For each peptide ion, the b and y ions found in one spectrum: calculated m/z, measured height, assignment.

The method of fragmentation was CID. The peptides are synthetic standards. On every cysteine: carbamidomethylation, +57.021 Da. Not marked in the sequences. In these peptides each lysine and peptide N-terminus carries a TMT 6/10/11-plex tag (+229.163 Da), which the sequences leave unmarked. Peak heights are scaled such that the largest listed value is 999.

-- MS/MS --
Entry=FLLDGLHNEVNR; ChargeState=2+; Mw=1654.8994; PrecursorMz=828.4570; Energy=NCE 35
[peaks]
377.239=100 <b1>,388.230=30 <y3>,
490.323=140 <b2>,513.303=10 <b7 2+>,
517.273=20 <y4>,570.324=30 <b8 2+>,
603.407=170 <b3>,631.316=40 <y5>,
634.845=40 <b9 2+>,640.341=10 <y11 2+>,
684.380=20 <b10 2+>,718.434=999 <b4>,
741.401=30 <b11 2+>,768.375=80 <y6>,
775.455=200 <b5>,881.459=10 <y7>,
888.539=50 <b6>,938.480=929 <y8>,
1025.598=40 <b7>,1053.507=220 <y9>,
1139.641=20 <b8>,1166.591=90 <y10>,
1268.684=20 <b9>,1279.675=60 <y11>,
1481.795=30 <b11>

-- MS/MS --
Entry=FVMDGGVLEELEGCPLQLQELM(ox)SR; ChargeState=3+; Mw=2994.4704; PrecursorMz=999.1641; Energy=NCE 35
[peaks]
377.239=145 <b1>,409.186=109 <y3>,
446.731=18 <y7 2+>,476.307=73 <b2>,
522.270=109 <y4>,567.303=36 <y9 2+>,
607.348=91 <b3>,615.829=164 <y10 2+>,
651.313=218 <y5>,695.844=164 <y11 2+>,
722.374=73 <b4>,724.355=182 <y12 2+>,
779.396=254 <b5>,788.877=91 <y13 2+>,
836.417=109 <b6>,845.419=109 <y14 2+>,
892.456=381 <y7>,909.940=91 <y15 2+>,
935.486=999 <b7>,974.461=127 <y16 2+>,
1020.514=182 <y8>,1031.003=54 <y17 2+>,
1048.570=236 <b8>,1080.537=36 <y18 2+>,
1133.598=36 <y9>,1137.559=73 <y20 2+>,
1177.612=218 <b9>,1195.072=18 <y21 2+>,
1230.651=581 <y10>,1260.593=127 <y22 2+>,
1306.655=164 <b10>,1310.127=109 <y23 2+>,
1390.682=109 <y11>,1419.739=218 <b11>,
1447.703=127 <y12>,1548.782=145 <b12>,
1576.746=54 <y13>,1605.803=73 <b13>,
1765.834=182 <b14>,1975.971=18 <b16>

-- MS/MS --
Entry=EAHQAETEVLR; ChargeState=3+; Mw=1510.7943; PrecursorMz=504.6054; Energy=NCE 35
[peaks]
175.119=50 <y1>,284.158=160 <b3 2+>,
288.203=90 <y2>,348.187=999 <b4 2+>,
359.213=130 <b1>,383.706=390 <b5 2+>,
387.271=140 <y3>,430.250=130 <b2>,
448.227=390 <b6 2+>,473.254=70 <y8 2+>,
516.314=100 <y4>,541.783=30 <y9 2+>,
563.272=140 <b8 2+>,567.309=629 <b3>,
577.302=100 <y10 2+>,612.807=90 <b9 2+>,
617.362=330 <y5>,669.349=70 <b10 2+>,
695.367=20 <b4>,746.404=380 <y6>,
817.441=440 <y7>,945.500=60 <y8>

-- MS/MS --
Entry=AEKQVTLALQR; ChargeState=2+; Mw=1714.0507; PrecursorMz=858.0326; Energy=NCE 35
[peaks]
300.695=10 <y5 2+>,301.207=80 <b1>,
303.178=50 <y2>,400.753=40 <y7 2+>,
416.262=110 <y3>,430.250=210 <b2>,
464.782=30 <y8 2+>,487.299=240 <y4>,
507.821=110 <b5 2+>,558.345=150 <b6 2+>,
600.383=250 <y5>,614.887=370 <b7 2+>,
643.411=410 <y9 2+>,650.405=999 <b8 2+>,
701.430=290 <y6>,706.948=370 <b9 2+>,
707.933=320 <y10 2+>,770.977=699 <b10 2+>,
787.508=190 <b3>,800.499=390 <y7>,
915.566=340 <b4>,928.557=230 <y8>,
1014.635=290 <b5>,1115.682=220 <b6>,
1228.767=190 <b7>,1285.815=320 <y9>,
1299.804=210 <b8>,1412.888=180 <b9>,
1414.858=160 <y10>,1540.946=400 <b10>

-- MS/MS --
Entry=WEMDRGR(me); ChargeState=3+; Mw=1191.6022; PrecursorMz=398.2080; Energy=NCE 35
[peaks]
189.135=60 <y1>,201.632=999 <y3 2+>,
246.156=100 <y2>,259.146=480 <y4 2+>,
324.666=779 <y5 2+>,389.187=130 <y6 2+>,
402.257=20 <y3>,416.250=80 <b1>,
474.234=40 <b5 2+>,502.745=80 <b6 2+>,
517.284=100 <y4>,545.292=609 <b2>,
648.325=30 <y5>,676.333=130 <b3>,
791.360=360 <b4>

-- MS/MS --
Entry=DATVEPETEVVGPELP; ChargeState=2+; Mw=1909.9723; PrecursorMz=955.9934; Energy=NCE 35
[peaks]
345.197=37 <b1>,416.234=19 <b2>,
455.250=37 <y4>,512.271=111 <y5>,
611.340=92 <y6>,616.350=111 <b4>,
710.408=37 <y7>,745.393=240 <b5>,
839.451=19 <y8>,842.446=425 <b6>,
940.499=55 <y9>,971.488=37 <b7>,
1069.541=55 <y10>,1072.536=19 <b8>,
1166.594=92 <y11>,1201.579=92 <b9>,
1295.637=74 <y12>,1300.647=333 <b10>,
1399.715=999 <b11>,1456.737=407 <b12>,
1566.790=19 <y15>,1682.832=37 <b14>

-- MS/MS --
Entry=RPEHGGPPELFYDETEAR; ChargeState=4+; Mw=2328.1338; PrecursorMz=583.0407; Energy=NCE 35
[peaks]
175.119=10 <y1>,246.156=71 <y2>,
360.662=20 <y6 2+>,375.199=133 <y3>,
396.210=71 <b9 3+>,432.238=20 <b6 2+>,
433.905=601 <b10 3+>,442.193=408 <y7 2+>,
476.246=184 <y4>,480.764=20 <b7 2+>,
482.928=31 <b11 3+>,483.324=999 <b2>,
515.727=204 <y8 2+>,529.291=20 <b8 2+>,
537.282=51 <b12 3+>,572.269=102 <y9 2+>,
573.265=61 <y15 3+>,575.625=122 <b13 3+>,
593.812=184 <b9 2+>,605.289=153 <y5>,
616.280=20 <y16 3+>,618.639=683 <b14 3+>,
636.791=10 <y10 2+>,648.630=41 <y17 3+>,
650.354=989 <b10 2+>,652.321=449 <b15 3+>,
685.317=41 <y11 2+>,695.336=550 <b16 3+>,
719.015=255 <b17 3+>,720.316=459 <y6>,
723.888=571 <b11 2+>,733.844=10 <y12 2+>,
790.865=20 <y14 2+>,805.420=61 <b12 2+>,
806.447=20 <b5>,863.469=31 <b6>,
883.379=326 <y7>,1030.448=61 <y8>

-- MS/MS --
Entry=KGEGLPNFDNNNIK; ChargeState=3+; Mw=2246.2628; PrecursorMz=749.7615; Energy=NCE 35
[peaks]
294.218=20 <b1 2+>,322.728=20 <b2 2+>,
359.226=40 <y4 2+>,376.276=350 <y1>,
387.250=190 <b3 2+>,416.248=180 <y5 2+>,
472.302=410 <b5 2+>,489.360=210 <y2>,
520.829=250 <b6 2+>,577.850=310 <b7 2+>,
587.428=70 <b1>,603.403=500 <y3>,
604.317=120 <y8 2+>,644.450=210 <b2>,
651.385=370 <b8 2+>,652.843=539 <y9 2+>,
708.898=999 <b9 2+>,709.385=849 <y10 2+>,
717.446=410 <y4>,765.919=150 <b10 2+>,
773.492=60 <b3>,802.418=50 <y12 2+>,
830.514=110 <b4>,831.489=519 <y5>,
879.962=100 <b12 2+>,936.504=220 <b13 2+>,
943.598=599 <b5>,946.516=230 <y6>,
1093.584=60 <y7>,1154.693=60 <b7>,
1207.627=20 <y8>,1301.762=60 <b8>,
1304.680=90 <y9>,1416.789=30 <b9>,
1417.764=20 <y10>,1474.785=20 <y11>

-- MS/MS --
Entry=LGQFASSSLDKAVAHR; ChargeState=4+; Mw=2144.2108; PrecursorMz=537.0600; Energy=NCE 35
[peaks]
175.119=42 <y1>,312.178=21 <y2>,
343.254=42 <b1>,380.235=21 <y8 3+>,
383.215=149 <y3>,400.276=42 <b2>,
409.245=42 <y9 3+>,438.256=128 <y10 3+>,
455.793=106 <y6 2+>,467.267=170 <y11 3+>,
482.283=128 <y4>,490.946=106 <y12 3+>,
513.306=510 <y7 2+>,528.334=999 <b3>,
553.320=128 <y5>,569.848=340 <y8 2+>,
582.655=64 <y14 3+>,601.662=21 <y15 3+>,
613.364=361 <y9 2+>,656.880=234 <y10 2+>,
657.707=191 <b15 3+>,675.403=298 <b4>,
700.396=446 <y11 2+>,735.915=149 <y12 2+>,
746.440=106 <b5>,796.956=42 <b11 2+>,
809.449=21 <y13 2+>,832.475=42 <b12 2+>,
833.472=42 <b6>,917.527=42 <b14 2+>

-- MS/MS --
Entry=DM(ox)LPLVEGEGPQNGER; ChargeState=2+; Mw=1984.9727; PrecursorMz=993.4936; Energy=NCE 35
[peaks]
345.197=749 <b1>,361.183=125 <y3>,
492.233=250 <b2>,605.317=250 <b3>,
700.337=125 <y6>,757.359=999 <y7>,
815.453=250 <b5>,886.401=125 <y8>,
914.522=250 <b6>,943.423=999 <y9>,
1043.564=375 <b7>,1072.465=375 <y10>,
1171.534=125 <y11>,1229.629=375 <b9>,
1381.671=874 <y13>,1383.703=125 <b11>,
1625.804=125 <b13>,1641.790=250 <y15>,
1811.868=125 <b15>

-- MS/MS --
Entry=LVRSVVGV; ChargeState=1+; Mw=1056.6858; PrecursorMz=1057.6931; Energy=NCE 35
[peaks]
343.254=329 <b1>,442.323=315 <b2>,
598.424=684 <b3>,616.378=410 <y6>,
685.456=260 <b4>,715.446=205 <y7>,
784.524=246 <b5>,883.593=588 <b6>,
940.614=999 <b7>

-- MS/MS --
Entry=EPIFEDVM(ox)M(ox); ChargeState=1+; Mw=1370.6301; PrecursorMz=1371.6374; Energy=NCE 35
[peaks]
456.266=20 <b2>,569.350=110 <b3>,
716.418=130 <b4>,803.295=20 <y6>,
845.461=270 <b5>,960.488=999 <b6>,
1013.432=290 <y8>,1059.556=659 <b7>,
1206.591=330 <b8>

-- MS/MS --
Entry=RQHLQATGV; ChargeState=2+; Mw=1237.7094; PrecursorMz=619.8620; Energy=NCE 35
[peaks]
276.155=36 <y3>,347.193=18 <y4>,
382.740=109 <b4 2+>,386.271=91 <b1>,
427.230=36 <y8 2+>,446.769=999 <b5 2+>,
475.251=73 <y5>,482.288=618 <b6 2+>,
514.330=127 <b2>,532.812=527 <b7 2+>,
561.323=726 <b8 2+>,588.335=454 <y6>,
651.389=164 <b3>,725.394=73 <y7>,
764.473=200 <b4>,892.531=36 <b5>,
963.569=36 <b6>,1064.616=54 <b7>